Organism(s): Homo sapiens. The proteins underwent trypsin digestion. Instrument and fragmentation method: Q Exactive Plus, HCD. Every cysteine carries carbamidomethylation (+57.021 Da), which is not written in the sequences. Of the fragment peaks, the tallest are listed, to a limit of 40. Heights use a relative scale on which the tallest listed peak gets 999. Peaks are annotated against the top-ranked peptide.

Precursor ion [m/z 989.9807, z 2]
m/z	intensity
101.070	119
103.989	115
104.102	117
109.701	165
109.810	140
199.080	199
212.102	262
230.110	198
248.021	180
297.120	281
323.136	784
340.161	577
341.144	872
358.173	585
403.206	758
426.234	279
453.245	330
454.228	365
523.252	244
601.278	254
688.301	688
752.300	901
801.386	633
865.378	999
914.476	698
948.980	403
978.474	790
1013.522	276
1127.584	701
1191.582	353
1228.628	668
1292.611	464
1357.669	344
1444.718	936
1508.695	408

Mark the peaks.
101.070 = a1, 212.102 = b2-H2O, 230.110 = b2, 340.161 = b3-H2O, 341.144 = b3-NH3, 358.173 = b3, 403.206 = y3, 453.245 = b4-H2O, 454.228 = b4-NH3, 688.301 = y6-CH4SO, 752.300 = y6, 801.386 = y7-CH4SO, 865.378 = y7, 914.476 = y8-CH4SO, 978.474 = y8, 1127.584 = y10-CH4SO, 1191.582 = y10, 1228.628 = y11-CH4SO, 1292.611 = y11, 1357.669 = y12-CH4SO, 1444.718 = b13-NH3, 1508.695 = y13

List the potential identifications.
1. QTQISETNVILSM[Oxidation]DNNR (prob. 0.99)